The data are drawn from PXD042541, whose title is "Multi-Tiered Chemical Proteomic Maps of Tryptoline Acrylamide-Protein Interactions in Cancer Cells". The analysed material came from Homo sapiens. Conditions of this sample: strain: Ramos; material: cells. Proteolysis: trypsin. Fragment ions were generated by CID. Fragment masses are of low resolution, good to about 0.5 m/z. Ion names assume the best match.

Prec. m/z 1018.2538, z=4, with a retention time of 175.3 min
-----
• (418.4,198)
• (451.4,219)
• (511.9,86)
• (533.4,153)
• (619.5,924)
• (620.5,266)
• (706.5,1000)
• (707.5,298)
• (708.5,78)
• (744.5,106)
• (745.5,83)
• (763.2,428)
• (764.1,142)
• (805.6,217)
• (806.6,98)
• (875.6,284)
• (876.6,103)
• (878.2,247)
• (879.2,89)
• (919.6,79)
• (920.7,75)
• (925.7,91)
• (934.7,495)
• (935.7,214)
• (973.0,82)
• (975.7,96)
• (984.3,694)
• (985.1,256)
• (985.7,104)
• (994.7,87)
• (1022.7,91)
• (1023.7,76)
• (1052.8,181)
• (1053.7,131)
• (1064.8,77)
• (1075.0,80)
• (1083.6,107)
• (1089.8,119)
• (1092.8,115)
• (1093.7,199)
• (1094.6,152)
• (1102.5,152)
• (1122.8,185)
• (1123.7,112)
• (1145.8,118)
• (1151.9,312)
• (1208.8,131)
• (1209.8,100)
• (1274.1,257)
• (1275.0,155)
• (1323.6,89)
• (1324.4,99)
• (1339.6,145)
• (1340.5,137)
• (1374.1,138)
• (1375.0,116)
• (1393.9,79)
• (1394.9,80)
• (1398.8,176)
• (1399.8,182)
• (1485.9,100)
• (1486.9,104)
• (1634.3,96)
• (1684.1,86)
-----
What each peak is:
m/z 451.4: y1 +K[TMTpro]
m/z 619.5: y3 +PA
m/z 706.5: y4 +S
m/z 805.6: y5 +V
m/z 1209.8: y8 +YQL
m/z 1052.8: y15++
m/z 1102.5: y16++ +V
m/z 1274.1: y19++ +DDL
m/z 1339.6: y20++ +M
m/z 418.4: b1 +[TMTpro]-I
m/z 533.4: b2 +D
m/z 744.5: b4 +PN
m/z 875.6: b5 +M
m/z 1022.7: b6 +F
m/z 1093.7: b7 +A
m/z 1208.8: b8 +D
m/z 1393.9: b10 +GQ
m/z 763.2: b11++ +M
m/z 934.7: b14++ +DDL
m/z 984.3: b15++ +V
m/z 1374.1: b21++
m/z 620.5: y3 iso1
m/z 707.5: y4 iso1
m/z 806.6: y5 iso1
m/z 876.6: b5 iso1
m/z 1094.6: b7 iso1
Potential peptides:
1) [TMTpro]-IDPNMFADGQMDDLVC[Carbamidomethyl]FEELTDYQLVSPAK[TMTpro]: very high, 99%
Mods: a TMTpro tag on the N-terminus, carbamidomethylation on C16 and a TMTpro tag on K30
Chemical formula: C167[13C]14H279N37[15N]4O58S3
Calculated monoisotopic mass: 4068.9656 Da
Precursor mass error: +5.0 ppm
Bonds covered: 17 of 29
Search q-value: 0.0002
Protein match: ATP-dependent RNA helicase DDX24 (DDX24, Q9GZR7)
Residues: 34-63
Measured neutral mass: 4068.986 Da